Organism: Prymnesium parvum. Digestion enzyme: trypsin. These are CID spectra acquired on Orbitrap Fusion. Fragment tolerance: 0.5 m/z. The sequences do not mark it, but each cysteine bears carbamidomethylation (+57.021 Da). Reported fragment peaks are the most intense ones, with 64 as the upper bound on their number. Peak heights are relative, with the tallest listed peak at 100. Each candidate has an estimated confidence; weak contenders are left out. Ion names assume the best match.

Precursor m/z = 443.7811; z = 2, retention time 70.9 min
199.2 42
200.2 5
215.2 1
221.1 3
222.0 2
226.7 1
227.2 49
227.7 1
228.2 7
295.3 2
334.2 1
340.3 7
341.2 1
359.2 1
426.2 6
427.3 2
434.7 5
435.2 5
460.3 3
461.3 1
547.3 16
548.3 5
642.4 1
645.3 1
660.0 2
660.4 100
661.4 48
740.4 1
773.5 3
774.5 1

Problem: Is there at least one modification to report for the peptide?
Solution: No, nothing to report.

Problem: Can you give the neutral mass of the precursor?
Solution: The value is 885.548 Da, the product of (m/z − 1.00728) and 2.

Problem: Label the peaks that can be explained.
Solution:
199.2,a_2
227.2,b_2
340.3,b_3
427.3,b_4
434.7,parent-H2O++
460.3,y_4
461.3,y_4 isotope
547.3,y_5
548.3,y_5 isotope
660.4,y_6
661.4,y_6 isotope
740.4,b_7
773.5,y_7
774.5,y_7 isotope

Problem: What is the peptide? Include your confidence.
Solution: {"LLLSAIEK": "secure, 99%"}

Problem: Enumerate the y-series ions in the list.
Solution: y4, y5, y6 and y7.

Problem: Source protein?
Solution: UMP-CMP kinase (AB1Y20_000184, A0AB34K458), residues 175 to 182.